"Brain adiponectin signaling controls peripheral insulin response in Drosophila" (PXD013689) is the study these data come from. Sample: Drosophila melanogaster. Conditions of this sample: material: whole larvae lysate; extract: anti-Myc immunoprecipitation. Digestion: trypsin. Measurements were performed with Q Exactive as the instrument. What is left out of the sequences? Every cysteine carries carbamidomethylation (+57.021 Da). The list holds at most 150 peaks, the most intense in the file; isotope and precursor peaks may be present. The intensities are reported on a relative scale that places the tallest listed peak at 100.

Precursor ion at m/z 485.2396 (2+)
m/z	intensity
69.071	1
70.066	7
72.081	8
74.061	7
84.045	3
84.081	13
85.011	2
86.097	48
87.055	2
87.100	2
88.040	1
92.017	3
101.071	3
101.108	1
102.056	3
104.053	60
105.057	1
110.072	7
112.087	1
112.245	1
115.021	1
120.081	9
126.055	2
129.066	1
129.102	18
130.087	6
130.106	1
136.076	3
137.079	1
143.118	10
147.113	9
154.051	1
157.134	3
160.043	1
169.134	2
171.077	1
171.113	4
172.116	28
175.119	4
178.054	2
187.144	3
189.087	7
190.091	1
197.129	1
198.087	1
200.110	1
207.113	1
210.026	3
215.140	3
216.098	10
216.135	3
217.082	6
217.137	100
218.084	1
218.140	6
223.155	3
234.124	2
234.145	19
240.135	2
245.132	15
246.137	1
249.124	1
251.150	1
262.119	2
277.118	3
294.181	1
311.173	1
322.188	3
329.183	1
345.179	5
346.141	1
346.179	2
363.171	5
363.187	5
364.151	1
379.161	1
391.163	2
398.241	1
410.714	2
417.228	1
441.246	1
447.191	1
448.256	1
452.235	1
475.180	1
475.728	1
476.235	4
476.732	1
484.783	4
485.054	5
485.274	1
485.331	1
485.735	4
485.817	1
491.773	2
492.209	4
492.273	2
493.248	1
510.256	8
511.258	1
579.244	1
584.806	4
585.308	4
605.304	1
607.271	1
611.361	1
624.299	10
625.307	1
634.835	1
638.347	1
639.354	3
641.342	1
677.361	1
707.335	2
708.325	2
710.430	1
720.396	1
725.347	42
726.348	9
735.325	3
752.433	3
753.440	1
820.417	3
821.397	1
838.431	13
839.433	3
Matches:
- MLTNFESK: 99%
Monoisotopic mass: 968.4637 Da
Error: +1.0 ppm
Cleavages seen: 7 of 7
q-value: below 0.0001
Taxon: Drosophila melanogaster
Precursor neutral mass: 968.465 Da
Residues the ladder does not order: none
Fragment assignments: 74.061 is immonium T; 84.045 is immonium E-H2O; 84.081 is immonium K-NH3; 86.097 is immonium L/I; 87.055 is immonium N; 87.100 is immonium L/I M+1; 101.108 is immonium K; 102.056 is immonium E; 104.053 is immonium M; 105.057 is immonium M M+1; 120.081 is immonium F; 129.102 is y1-H2O; 130.087 is y1-NH3; 130.106 is y1-H2O M+1; 147.113 is y1; 187.144 is LT-CO internal; 189.087 is ES-CO internal; 190.091 is ES-CO internal M+1; 197.129 is LT-H2O internal; 198.087 is TN-H2O internal; 215.140 is LT internal; 216.098 is TN internal; 216.135 is y2-H2O; 217.082 is ES internal; 217.137 is a2; 218.084 is ES internal M+1; 218.140 is a2 M+1; 234.124 is NF-CO internal; 234.145 is y2; 245.132 is b2; 246.137 is b2 M+1; 249.124 is FE-CO internal; 262.119 is NF internal; 277.118 is FE internal; 311.173 is LTN-H2O internal; 329.183 is LTN internal; 345.179 is y3-H2O; 346.141 is FES-H2O internal; 363.187 is y3; 364.151 is FES internal; 391.163 is NFE internal; 410.714 is y7-H2O++; 476.235 is parent-H2O++; 476.732 is parent-H2O++ M+1; 492.209 is TNFE internal; 510.256 is y4; 511.258 is y4 M+1; 607.271 is y5-NH3; 624.299 is y5; 625.307 is y5 M+1; 707.335 is y6-H2O; 708.325 is y6-NH3; 725.347 is y6; 726.348 is y6 M+1; 820.417 is y7-H2O; 821.397 is y7-NH3; 838.431 is y7; 839.433 is y7 M+1